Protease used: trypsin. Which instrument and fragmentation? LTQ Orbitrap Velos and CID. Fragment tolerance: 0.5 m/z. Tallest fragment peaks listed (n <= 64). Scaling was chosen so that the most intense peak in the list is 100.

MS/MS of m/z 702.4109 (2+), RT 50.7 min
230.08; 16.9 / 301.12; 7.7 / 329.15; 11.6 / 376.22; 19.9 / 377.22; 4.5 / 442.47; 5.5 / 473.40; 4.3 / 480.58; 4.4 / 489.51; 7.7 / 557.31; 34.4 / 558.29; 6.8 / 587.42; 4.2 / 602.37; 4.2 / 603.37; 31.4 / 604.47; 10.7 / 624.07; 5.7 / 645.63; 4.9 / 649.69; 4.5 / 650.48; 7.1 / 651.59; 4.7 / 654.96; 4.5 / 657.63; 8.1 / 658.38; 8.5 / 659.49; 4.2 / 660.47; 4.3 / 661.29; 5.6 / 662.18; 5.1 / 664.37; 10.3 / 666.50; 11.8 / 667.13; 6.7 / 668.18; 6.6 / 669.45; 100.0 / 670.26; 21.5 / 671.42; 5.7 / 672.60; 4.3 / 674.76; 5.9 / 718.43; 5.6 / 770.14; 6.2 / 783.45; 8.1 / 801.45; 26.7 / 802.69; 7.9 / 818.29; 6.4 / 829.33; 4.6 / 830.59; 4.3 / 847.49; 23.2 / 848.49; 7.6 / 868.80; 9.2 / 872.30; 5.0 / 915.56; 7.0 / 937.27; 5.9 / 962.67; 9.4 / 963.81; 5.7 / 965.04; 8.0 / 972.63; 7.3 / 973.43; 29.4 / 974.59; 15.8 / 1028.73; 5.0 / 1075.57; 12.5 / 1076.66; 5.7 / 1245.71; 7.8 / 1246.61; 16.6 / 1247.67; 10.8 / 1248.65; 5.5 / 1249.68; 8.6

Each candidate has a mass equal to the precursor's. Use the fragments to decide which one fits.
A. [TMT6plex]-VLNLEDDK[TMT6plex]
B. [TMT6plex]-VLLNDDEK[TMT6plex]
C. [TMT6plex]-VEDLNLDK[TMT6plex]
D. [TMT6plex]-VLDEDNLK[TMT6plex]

D
Matched ions (b and y): 8 for A, 7 for B, 7 for C and 13 for D.

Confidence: secure
Annotated peaks: 557.31 -> b3 | 603.37 -> y3 | 801.45 -> b5 | 847.49 -> y5 | 376.22 -> y1 | 1075.57 -> y7 | 329.15 -> b1 | 604.47 -> y3 13C | 962.67 -> y6 | 658.38 -> a4 | 783.45 -> b5-H2O | 848.49 -> y5 13C | 915.56 -> b6 | 558.29 -> b3 13C | 963.81 -> y6 13C | 1076.66 -> y7 13C | 718.43 -> y4 | 377.22 -> y1 13C